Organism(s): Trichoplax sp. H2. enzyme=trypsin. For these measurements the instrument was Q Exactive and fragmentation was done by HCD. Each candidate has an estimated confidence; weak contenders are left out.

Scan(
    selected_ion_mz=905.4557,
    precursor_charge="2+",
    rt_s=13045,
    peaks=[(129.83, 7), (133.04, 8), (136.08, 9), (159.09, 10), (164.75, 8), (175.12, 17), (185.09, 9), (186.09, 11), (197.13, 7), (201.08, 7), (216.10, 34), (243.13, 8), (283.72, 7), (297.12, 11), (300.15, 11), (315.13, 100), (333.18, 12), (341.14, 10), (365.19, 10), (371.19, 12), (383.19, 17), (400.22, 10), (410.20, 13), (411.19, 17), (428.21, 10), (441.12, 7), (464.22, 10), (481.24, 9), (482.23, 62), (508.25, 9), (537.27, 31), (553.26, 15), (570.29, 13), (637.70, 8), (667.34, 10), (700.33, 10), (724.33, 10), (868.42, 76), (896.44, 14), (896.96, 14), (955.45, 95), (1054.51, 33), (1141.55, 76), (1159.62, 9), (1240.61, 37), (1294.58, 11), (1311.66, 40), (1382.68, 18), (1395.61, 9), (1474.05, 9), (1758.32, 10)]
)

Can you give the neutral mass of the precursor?
1808.897 Da = 2 × (m/z − 1.00728).

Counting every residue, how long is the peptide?
The peptide is 18 residues long.

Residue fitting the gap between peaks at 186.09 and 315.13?
The residue mass of glutamate (E) is 129.04, which matches the gap of 129.04.

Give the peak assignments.
333.18 is y3, 537.27 is y5, 700.33 is y6, 868.42 is y8, 955.45 is y9, 1054.51 is y10, 1141.55 is y11, 1240.61 is y12, 1311.66 is y13, 1382.68 is y14, 186.09 is b2, 315.13 is b3, 428.21 is b4, 570.29 is b6, 297.12 is b3-H2O, 410.20 is b4-H2O, 411.19 is b4-NH3, 481.24 is b5-H2O, 482.23 is b5-NH3, 553.26 is b6-NH3, 400.22 is a4, 896.44 is prec-H2O++, 185.09 is internal-SP, 243.13 is internal-EI, 300.15 is internal-GEI, 371.19 is internal-GEIA, 136.08 is imm. Y

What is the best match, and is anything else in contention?
QGEIAAVSVSPAYGFGEK (confidence 0.99)

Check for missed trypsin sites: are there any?
None were missed.

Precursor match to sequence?
The computed m/z is 905.4545; the error is therefore +1.3 ppm.

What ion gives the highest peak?
The peak at m/z 315.13 is assigned to b3, which represents the first 3 residues (QGE), charge 1+.